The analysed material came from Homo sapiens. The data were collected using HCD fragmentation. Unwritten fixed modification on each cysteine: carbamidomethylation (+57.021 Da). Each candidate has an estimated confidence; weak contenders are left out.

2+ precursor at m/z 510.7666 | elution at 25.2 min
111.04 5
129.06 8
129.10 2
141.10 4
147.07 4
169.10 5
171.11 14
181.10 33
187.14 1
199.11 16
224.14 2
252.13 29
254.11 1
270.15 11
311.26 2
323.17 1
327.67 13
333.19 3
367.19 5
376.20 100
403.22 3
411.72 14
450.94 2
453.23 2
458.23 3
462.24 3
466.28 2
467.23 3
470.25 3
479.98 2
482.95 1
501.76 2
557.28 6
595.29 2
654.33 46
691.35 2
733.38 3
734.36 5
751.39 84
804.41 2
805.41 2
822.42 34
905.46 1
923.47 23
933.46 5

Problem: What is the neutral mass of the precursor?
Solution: By the relation M = (m/z − 1.00728) × 2, M is 1019.519 Da.

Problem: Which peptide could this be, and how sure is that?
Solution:
1) PTAPPSHTGR (prob. 99%)

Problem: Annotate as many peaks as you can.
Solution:
internal AP-CO 141.10
internal AP 169.10
a2+ 171.11
b2-H2O+ 181.10
b2+ 199.11
b3-H2O+ 252.13
b3+ 270.15
y6++ 327.67
y3+ 333.19
b4+ 367.19
y7++ 376.20
y8++ 411.72
y9-H2O++ 453.23
y9++ 462.24
y4+ 470.25
precursor-H2O++ 501.76
y5+ 557.28
y6+ 654.33
y7-H2O+ 733.38
y7-NH3+ 734.36
y7+ 751.39
y8-H2O+ 804.41
y8+ 822.42
y9-H2O+ 905.46
y9+ 923.47

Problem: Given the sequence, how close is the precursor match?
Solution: Error +3.7 ppm vs. calculated m/z 510.7647.